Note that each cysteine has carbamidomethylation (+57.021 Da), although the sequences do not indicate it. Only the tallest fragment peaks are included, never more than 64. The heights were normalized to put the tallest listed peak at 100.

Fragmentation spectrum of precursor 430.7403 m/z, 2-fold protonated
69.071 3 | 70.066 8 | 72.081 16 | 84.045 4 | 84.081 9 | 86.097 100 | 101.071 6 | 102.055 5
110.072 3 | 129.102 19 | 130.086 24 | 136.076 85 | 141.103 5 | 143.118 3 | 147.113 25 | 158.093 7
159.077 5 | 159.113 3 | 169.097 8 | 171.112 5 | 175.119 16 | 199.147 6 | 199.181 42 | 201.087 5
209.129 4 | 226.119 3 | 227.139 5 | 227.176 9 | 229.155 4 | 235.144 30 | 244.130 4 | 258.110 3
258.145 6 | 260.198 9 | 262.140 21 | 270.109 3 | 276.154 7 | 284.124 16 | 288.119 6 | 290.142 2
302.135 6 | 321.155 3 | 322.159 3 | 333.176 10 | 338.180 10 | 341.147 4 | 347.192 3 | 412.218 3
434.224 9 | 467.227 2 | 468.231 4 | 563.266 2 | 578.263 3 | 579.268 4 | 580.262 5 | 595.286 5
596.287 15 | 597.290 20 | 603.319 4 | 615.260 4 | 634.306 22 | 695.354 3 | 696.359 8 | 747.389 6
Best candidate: IIAESAEK
P(correct): 99%
Modifications: none
Molecular formula: C37H65N9O14
Error: +1.1 ppm
Bonds covered: 7 of 7
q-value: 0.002
Taxon: Caenorhabditis elegans
Measured neutral mass: 859.466 Da
Stretches of unproven order: none
What each peak is: 84.045 [imm. E-H2O] | 84.081 [imm. K-NH3] | 86.097 [imm. L/I] | 102.055 [imm. E] | 129.102 [y1-H2O] | 130.086 [y1-NH3] | 147.113 [y1] | 199.181 [a2] | 227.176 [b2] | 258.145 [y2-H2O] | 270.109 [AES-H2O internal] | 276.154 [y2] | 288.119 [AES internal] | 347.192 [y3] | 434.224 [y4] | 563.266 [y5] | 634.306 [y6] | 696.359 [b7-H2O] | 747.389 [y7]

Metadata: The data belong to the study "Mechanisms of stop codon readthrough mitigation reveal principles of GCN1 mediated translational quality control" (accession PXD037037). Species in the dataset: Caenorhabditis elegans and Homo sapiens. The sample was digested using trypsin. The measurements used Q Exactive HF as the mass spectrometer and HCD for fragmentation.